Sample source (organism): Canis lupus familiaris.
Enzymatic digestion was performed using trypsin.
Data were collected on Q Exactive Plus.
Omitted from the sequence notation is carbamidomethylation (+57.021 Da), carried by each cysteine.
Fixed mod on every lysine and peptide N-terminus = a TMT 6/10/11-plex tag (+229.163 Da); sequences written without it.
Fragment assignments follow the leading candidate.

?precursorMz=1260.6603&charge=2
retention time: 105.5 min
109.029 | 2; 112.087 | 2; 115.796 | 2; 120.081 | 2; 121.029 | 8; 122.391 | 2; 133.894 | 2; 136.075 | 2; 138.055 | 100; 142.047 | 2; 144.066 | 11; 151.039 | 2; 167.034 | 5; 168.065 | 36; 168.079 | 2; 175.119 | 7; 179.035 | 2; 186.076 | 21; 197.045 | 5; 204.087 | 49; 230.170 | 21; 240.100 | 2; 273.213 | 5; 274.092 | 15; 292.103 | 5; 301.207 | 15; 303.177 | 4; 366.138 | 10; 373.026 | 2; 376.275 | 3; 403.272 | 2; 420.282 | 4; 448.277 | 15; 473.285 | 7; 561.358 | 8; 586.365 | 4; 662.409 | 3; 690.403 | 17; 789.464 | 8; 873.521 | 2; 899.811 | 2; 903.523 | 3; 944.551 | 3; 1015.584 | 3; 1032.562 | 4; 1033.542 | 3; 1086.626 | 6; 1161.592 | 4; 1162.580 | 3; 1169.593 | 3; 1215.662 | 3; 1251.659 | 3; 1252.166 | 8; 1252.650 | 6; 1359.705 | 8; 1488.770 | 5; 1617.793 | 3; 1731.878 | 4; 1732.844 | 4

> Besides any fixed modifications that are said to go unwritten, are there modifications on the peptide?
Negative.

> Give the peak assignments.
  112.087 R-NH3 immonium
  120.081 F immonium
  175.119 y1
  230.170 tag ion
  273.213 a1
  301.207 b1
  303.177 y3
  420.282 a2
  448.277 b2
  473.285 y5
  561.358 b3
  586.365 y6
  662.409 a4
  690.403 b4
  789.464 b5
  873.521 y9
  903.523 b6
  944.551 y10
  1015.584 y11
  1032.562 b7
  1086.626 y12
  1161.592 b8
  1215.662 y13
  1251.659 precursor-H2O++
  1252.166 precursor-NH3++
  1359.705 y15
  1488.770 y16
  1617.793 y17
  1731.878 y18

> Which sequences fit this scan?
1) AFLEVNEEGSEAAASTVIGIAGR (near certain, 99%)

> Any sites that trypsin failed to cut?
Missed sites: 0.

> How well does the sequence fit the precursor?
Since the calculated m/z is 1260.6608, the error works out to -0.4 ppm.

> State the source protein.
Antithrombin-III (A0A8C0M2D1), residues 1560 to 1582; the same sequence is also encoded elsewhere (other genes: 2).